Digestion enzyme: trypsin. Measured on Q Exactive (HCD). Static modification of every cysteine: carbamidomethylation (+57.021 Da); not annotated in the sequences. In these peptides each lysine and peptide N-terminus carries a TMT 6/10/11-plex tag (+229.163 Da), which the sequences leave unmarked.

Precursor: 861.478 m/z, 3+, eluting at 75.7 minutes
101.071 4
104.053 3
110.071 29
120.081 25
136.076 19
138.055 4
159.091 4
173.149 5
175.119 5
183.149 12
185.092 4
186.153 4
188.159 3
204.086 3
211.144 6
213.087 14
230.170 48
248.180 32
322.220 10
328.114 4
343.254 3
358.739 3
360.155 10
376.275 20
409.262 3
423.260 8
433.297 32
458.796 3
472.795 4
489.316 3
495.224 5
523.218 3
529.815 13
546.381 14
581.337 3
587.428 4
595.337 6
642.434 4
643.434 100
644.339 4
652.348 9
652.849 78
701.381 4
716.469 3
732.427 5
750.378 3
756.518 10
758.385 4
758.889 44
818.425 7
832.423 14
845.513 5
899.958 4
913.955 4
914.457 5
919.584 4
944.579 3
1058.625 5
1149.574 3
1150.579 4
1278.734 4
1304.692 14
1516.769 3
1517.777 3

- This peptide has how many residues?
  It has 16 residues.

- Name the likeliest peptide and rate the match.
  KEEVNMDPDFYIPLGK
Confidence: very strong

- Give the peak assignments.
  imm. M = 104.053 | imm. F = 120.081 | imm. Y = 136.076 | int. IP-CO = 183.149 | int. DP-CO = 185.092 | int. IP = 211.144 | int. DP = 213.087 | intact tag = 230.170 | y4++ = 322.220 | int. DPD = 328.114 | b2++ = 358.739 | int. PDF = 360.155 | y1 = 376.275 | b3++ = 423.260 | y2 = 433.297 | b4++ = 472.795 | int. PDFY = 523.218 | b5++ = 529.815 | y3 = 546.381 | b1 = 587.428 | b6++ = 595.337 | y4 = 643.434 | b7-NH3++ = 644.339 | b7++ = 652.849 | b8++ = 701.381 | b2 = 716.469 | b9-NH3++ = 750.378 | y5 = 756.518 | b9++ = 758.889 | b10++ = 832.423 | b3 = 845.513 | b11++ = 913.955 | b11++ 13C = 914.457 | y6 = 919.584 | b4 = 944.579 | b5 = 1058.625 | y9 = 1278.734 | b7 = 1304.692 | b9 = 1516.769 | b9 13C = 1517.777

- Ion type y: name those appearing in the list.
  y1, y2, y3, y4, y5, y6 and y9.

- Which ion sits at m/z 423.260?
  The m/z 423.260 peak is b3++, meaning the first 3 residues (KEE), charge 2+.